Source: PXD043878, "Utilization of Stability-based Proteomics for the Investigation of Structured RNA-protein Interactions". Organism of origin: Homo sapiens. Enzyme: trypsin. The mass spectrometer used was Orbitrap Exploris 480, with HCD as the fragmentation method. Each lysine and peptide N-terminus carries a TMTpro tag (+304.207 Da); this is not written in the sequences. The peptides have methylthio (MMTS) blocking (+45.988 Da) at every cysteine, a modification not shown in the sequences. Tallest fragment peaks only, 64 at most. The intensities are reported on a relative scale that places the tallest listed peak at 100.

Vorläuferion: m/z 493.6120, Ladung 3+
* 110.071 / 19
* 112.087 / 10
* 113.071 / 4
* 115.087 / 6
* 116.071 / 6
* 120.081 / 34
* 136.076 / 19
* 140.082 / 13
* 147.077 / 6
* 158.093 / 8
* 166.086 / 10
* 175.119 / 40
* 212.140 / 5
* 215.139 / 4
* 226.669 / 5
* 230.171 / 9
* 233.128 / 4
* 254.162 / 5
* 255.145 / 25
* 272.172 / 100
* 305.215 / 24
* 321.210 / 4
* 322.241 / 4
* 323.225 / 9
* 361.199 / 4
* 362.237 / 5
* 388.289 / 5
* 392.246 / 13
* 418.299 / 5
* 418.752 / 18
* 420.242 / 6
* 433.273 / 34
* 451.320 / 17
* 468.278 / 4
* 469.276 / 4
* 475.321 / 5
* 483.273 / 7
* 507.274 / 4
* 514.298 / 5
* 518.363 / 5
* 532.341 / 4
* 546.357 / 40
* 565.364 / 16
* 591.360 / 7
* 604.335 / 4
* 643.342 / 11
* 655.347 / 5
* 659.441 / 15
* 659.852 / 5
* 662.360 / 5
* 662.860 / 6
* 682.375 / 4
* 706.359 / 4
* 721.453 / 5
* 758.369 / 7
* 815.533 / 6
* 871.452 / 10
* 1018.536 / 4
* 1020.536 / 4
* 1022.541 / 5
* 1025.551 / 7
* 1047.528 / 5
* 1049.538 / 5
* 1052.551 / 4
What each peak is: y1 = 175.119; y2 = 272.172; y4 = 514.298; y5 = 643.342; y6 = 758.369; y7 = 871.452; b4(2+) = 418.752; b5(2+) = 483.273; b7(2+) = 604.335; y1-NH3 = 158.093; y2-H2O = 254.162; y2-NH3 = 255.145; b2-NH3 = 591.360; imm(R-NH3) = 112.087; imm(F) = 120.081; whole tag = 305.215
Matches: {"FRIDELEPR": "confident"}
Chemical formula: C60[13C]7H108N16[15N]2O19
Matched intensity: 45%
Backbone bonds with an ion: 6 of 8
Protein match: Neutral alpha-glucosidase AB (GANAB, Q14697)
Protein positions: 101-109